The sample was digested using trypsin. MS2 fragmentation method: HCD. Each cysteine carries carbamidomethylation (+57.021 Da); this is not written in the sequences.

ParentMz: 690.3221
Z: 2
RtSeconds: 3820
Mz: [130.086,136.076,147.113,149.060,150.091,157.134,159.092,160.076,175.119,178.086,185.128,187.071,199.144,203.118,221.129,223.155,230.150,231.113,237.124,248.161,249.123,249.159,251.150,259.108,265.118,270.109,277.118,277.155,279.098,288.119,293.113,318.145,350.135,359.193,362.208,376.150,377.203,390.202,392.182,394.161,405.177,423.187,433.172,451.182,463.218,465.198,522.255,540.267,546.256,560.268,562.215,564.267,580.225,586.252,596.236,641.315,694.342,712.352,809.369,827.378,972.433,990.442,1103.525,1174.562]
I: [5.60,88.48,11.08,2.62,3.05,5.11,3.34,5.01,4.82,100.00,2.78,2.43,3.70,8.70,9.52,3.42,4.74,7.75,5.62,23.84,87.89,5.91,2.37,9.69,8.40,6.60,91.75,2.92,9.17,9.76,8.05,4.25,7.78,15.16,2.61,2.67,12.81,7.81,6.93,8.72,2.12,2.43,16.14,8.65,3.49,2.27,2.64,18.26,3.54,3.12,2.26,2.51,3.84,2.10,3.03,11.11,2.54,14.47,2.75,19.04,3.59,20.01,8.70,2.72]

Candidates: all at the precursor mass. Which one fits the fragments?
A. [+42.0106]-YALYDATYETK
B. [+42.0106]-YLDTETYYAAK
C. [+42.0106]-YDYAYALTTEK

The peptide is [+42.0106]-YALYDATYETK (A). Match counts for b and y ions: 12 for A, 2 for B and 3 for C.

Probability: 99%
Interpreted peaks: 130.09 -> y1-NH3 | 136.08 -> Y immonium | 147.11 -> y1 | 157.13 -> int. AL-CO | 178.09 -> a1 | 185.13 -> int. AL | 187.07 -> int. DA | 230.15 -> y2-H2O | 237.12 -> int. TY-CO | 248.16 -> y2 | 249.12 -> a2 | 249.16 -> int. LY-CO | 259.11 -> b2-H2O | 265.12 -> int. TY | 270.11 -> int. DAT-H2O | 277.12 -> b2 | 277.16 -> int. LY | 279.10 -> int. YD | 288.12 -> int. DAT | 293.11 -> int. YE | 350.14 -> int. YDA | 359.19 -> y3-H2O | 362.21 -> a3 | 376.15 -> int. TYE-H2O | 377.20 -> y3 | 390.20 -> b3 | 392.18 -> int. LYD | 394.16 -> int. TYE | 451.18 -> int. YDAT | 463.22 -> int. ALYD | 465.20 -> int. ATYE | 522.26 -> y4-H2O | 540.27 -> y4 | 641.32 -> y5 | 694.34 -> y6-H2O | 712.35 -> y6 | 809.37 -> y7-H2O | 827.38 -> y7 | 972.43 -> y8-H2O | 990.44 -> y8 | 1103.53 -> y9 | 1174.56 -> y10